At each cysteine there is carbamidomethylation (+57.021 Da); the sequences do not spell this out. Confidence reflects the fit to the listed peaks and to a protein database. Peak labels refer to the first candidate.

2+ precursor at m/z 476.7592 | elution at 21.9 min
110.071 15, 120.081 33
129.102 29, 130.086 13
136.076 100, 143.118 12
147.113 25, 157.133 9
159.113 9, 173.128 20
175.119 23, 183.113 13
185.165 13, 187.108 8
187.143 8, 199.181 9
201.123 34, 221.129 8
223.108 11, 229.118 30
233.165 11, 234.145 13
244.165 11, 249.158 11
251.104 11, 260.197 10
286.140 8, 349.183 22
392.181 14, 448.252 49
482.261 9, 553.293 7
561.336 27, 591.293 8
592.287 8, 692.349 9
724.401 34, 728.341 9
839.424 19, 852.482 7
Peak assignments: 175.12 -> y1, 349.18 -> y3, 448.25 -> y4, 561.34 -> y5, 724.40 -> y6, 839.42 -> y7, 229.12 -> b2, 392.18 -> b3, 201.12 -> a2, 159.11 -> internal-VS-28, 187.11 -> internal-VS, 136.08 -> imm. Y
Leading candidate: LDYLVSSR
Confidence in the match: 99%
Other possibilities: -
Modified residues: none | Precursor error: +1.4 ppm | Explained intensity: 51% | Backbone bonds with an ion: 6 of 7 | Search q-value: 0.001 | Precursor neutral mass: 951.504 Da

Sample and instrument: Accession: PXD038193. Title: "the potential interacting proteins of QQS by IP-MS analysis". Sample species: Arabidopsis thaliana. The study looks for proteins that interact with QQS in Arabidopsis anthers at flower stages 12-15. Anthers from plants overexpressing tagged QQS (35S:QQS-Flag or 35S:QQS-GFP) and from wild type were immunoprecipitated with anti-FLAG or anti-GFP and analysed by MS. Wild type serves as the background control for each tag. The sample: material: anthers; time: flower stage 12-15; genotype: QQS overexpression (35S:QQS-Flag); extract: anti-FLAG immunoprecipitation. Protein cleavage by trypsin. Which instrument and fragmentation? LTQ and HCD.